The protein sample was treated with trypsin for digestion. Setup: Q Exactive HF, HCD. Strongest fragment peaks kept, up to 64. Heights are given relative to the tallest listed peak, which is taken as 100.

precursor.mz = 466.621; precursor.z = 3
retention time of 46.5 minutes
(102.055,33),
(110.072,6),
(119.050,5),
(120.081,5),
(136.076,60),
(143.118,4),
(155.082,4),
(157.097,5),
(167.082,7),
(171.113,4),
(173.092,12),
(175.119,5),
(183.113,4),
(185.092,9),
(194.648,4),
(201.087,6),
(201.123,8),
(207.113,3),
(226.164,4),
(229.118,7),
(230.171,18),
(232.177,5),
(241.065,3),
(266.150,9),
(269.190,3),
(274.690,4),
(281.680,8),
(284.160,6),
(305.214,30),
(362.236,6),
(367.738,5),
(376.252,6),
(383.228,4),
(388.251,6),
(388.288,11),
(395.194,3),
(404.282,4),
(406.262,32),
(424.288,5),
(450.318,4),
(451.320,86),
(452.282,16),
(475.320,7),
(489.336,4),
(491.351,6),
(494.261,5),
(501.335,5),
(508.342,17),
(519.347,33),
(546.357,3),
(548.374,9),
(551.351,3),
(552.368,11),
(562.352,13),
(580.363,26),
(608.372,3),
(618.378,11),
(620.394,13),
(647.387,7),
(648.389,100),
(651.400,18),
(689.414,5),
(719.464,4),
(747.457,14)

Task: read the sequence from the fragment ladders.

The precursor m/z of 466.621 at charge 3+ translates to a neutral mass of 1396.841 Da.

y ladder, starting at 19.018 for water plus a proton, read from the C-terminus:
y1 451.320: +432.302 = K(+304.21)
y2 580.363: +129.043 = E
y3 651.400: +71.037 = A
From the end of the y ladder to the whole peptide (MH+): 746.45 = a gap of unknown composition

Reading the b ions from the N-terminus, with a proton (1.007) as the start:
b1 406.262: +405.255 = T with the terminal +304.21
b2 519.347: +113.085 = L/I
b3 648.389: +129.042 = E
b4 747.457: +99.068 = V
From the end of the b ladder to the whole peptide (MH+, less water): 632.38 = a gap of unknown composition

The peptide matched here is (tmtpro)-TLEVAEK(tmtpro); its mass is calculated as 1396.842 Da. The ladders do not distinguish L from I.

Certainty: 98%
Matched peaks:
- 451.320: y1
- 226.164: y1^2+
- 580.363: y2
- 651.400: y3
- 406.262: b1
- 519.347: b2
- 648.389: b3
- 747.457: b4
- 562.352: y2-H2O
- 281.680: y2-H2O^2+
- 501.335: b2-H2O
- 491.351: a2
- 620.394: a3
- 719.464: a4
- 143.118: int(VA-CO)
- 171.113: int(VA)
- 173.092: int(AE-CO)
- 201.087: int(AE)
- 201.123: int(EV-CO)
- 229.118: int(EV)
- 102.055: immonium E
- 305.214: cleaved tag